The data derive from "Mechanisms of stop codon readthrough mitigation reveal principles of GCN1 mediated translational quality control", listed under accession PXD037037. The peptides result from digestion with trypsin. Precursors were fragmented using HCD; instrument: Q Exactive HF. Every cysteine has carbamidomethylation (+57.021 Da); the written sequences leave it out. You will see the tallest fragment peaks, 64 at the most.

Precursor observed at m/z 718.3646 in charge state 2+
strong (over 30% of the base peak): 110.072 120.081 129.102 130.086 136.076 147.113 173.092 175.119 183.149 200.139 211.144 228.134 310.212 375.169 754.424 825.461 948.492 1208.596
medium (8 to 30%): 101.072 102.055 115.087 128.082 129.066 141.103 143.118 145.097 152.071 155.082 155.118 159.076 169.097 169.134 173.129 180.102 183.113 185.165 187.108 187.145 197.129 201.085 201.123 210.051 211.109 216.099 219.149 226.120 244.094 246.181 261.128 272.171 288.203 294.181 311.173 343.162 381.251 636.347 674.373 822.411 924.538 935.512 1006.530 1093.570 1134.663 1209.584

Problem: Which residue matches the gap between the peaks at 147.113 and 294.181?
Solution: The two peaks differ by 147.068; this matches phenylalanine (F), residue mass 147.068.

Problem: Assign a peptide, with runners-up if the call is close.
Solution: NLDSAIADRDAFK
Posterior probability: 0.99

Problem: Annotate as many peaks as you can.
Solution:
120.081: imm. F
129.102: y1-H2O
130.086: y1-NH3
147.113: y1
200.139: a2
211.109: b2-NH3
228.134: b2
294.181: y2
343.162: b3
636.347: y5
822.411: y7
1006.530: y9
1093.570: y10
1208.596: y11

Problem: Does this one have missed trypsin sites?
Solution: The sequence shows 1: after R9.

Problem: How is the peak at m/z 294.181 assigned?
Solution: Assignment for m/z 294.181: y2, i.e. the last 2 residues (FK), charge 1+.

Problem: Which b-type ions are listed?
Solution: b2 and b3.

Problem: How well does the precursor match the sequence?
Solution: Expected m/z 718.3624; deviation +3.0 ppm.